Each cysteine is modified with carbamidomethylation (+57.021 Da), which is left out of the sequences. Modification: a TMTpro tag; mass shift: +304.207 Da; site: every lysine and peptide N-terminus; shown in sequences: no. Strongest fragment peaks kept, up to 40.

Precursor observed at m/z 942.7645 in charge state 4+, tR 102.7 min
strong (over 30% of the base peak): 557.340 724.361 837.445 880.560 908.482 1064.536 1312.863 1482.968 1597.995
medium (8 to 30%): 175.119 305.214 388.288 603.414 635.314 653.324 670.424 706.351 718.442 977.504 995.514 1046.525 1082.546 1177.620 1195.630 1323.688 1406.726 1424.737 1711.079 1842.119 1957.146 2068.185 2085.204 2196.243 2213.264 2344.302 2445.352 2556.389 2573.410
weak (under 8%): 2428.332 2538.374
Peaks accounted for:
880.560 → y8+
724.361 → b4+
837.445 → b5+
1482.968 → y11+
908.482 → b6+
557.340 → y5+
1064.536 → b8-H2O+
1597.995 → y12+
1312.863 → y9+
1957.146 → y15+
1842.119 → y14+
2445.352 → y19+
2085.204 → y16+
2213.264 → y17+
2344.302 → y18+
995.514 → b7+
706.351 → b4-H2O+
2196.243 → y17-NH3+
1177.620 → b9-H2O+
1424.737 → b11+
1711.079 → y13+
1082.546 → b8+
1406.726 → b11-H2O+
1195.630 → b9+
2556.389 → y20-NH3+
2573.410 → y20+
653.324 → b3+
2068.185 → y16-NH3+
718.442 → DGLK internal
1323.688 → b10+
977.504 → b7-H2O+
670.424 → y6+
635.314 → b3-H2O+
603.414 → GLK internal
175.119 → y1+
305.214 → tag ion
2428.332 → y19-NH3+
Leading candidate: CSTAIASSLQTMQQDMIDGLKPLLPVSVR, 99%
PTMs: only the fixed ones
Chemical formula: C150[13C]14H281N39[15N]4O50S3
Calculated mass: 3767.0281 Da
Bond coverage: 21 of 28
Source protein: Mitofusin-2 (Mfn2, Q8R500)
Location: 482-510
Neutral mass: 3767.029 Da

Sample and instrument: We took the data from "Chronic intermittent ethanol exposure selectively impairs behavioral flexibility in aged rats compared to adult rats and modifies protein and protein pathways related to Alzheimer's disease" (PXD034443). The sample originates from Rattus norvegicus. Conditions of this sample: material: hippocampus; time: aged (70 weeks old at start); tmt mix: ethanol gavage and water gavage rats; fraction: 18. Proteolysis was carried out with trypsin. Spectra from Q Exactive HF.